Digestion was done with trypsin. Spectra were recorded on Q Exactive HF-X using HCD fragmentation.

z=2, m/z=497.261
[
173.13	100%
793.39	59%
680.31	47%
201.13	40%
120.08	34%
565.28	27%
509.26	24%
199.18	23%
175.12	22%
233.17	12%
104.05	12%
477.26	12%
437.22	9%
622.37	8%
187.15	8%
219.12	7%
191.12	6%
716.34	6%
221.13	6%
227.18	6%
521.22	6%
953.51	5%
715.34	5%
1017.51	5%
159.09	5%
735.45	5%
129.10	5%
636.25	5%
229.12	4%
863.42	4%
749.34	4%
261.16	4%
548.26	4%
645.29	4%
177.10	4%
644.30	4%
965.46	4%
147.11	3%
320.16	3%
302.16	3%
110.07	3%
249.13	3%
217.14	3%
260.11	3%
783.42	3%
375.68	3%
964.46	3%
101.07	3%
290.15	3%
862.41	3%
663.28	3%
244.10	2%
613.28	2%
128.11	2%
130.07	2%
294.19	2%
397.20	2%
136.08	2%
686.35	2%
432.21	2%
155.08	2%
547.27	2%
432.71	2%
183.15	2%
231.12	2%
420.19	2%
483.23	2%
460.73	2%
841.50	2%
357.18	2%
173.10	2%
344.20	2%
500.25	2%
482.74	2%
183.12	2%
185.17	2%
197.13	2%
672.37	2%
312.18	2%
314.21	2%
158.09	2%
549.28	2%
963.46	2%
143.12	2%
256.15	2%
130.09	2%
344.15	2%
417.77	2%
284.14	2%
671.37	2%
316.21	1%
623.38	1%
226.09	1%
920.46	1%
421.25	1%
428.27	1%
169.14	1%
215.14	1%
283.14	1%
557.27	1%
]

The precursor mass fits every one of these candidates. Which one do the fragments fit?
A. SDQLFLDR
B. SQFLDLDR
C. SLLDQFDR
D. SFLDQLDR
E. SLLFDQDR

Candidate C. Matched b and y ions: 2 for A, 2 for B, 10 for C, 2 for D and 7 for E.

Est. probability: 0.99
Labelled peaks: y1 (175.12), y2 (290.15), y3 (437.22), y4 (565.28), y4^2+ (283.14), y5 (680.31), y6 (793.39), y6^2+ (397.20), b2 (201.13), b3 (314.21), y1-17 (158.09), y3-17 (420.19), y4-18 (547.27), y4-17 (548.26), y5-17 (663.28), b2-18 (183.12), a2 (173.13), LL-28 internal (199.18), LL internal (227.18), LD internal (229.12), DQ internal (244.10), LDQ internal (357.18), immonium Q (101.07), immonium F (120.08)